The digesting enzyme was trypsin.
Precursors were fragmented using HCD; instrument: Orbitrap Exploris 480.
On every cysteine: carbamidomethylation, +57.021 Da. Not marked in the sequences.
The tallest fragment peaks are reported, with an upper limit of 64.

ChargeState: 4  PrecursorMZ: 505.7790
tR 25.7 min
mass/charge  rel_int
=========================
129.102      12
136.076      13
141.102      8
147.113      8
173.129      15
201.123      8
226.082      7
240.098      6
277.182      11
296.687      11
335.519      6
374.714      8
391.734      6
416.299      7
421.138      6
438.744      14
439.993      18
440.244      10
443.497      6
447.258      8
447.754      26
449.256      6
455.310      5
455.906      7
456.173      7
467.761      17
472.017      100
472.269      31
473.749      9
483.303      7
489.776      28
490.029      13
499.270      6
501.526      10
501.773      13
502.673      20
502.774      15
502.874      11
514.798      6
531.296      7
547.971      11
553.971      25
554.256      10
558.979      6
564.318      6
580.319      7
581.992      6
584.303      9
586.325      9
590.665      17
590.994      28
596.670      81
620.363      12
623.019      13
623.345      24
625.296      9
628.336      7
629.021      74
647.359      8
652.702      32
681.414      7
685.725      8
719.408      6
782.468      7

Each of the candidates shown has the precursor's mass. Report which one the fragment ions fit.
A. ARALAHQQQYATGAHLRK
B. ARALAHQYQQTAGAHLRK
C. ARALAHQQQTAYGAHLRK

A
Matched b and y ions per candidate: 13 for A, 8 for B and 10 for C.

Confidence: near certain
Peak identities: 129.102 -> y1-18; 136.076 -> immonium Y; 147.113 -> y1; 277.182 -> y4^2; 335.519 -> b9^3; 374.714 -> b7^2; 391.734 -> y7^2; 416.299 -> y3; 438.744 -> b8^2; 455.310 -> a5; 483.303 -> b5; 501.526 -> p-17^4; 501.773 -> p-17^4 isotope; 502.774 -> b9^2; 584.303 -> b10^2; 620.363 -> b6; 628.336 -> y11-17^2; 681.414 -> y6; 782.468 -> y7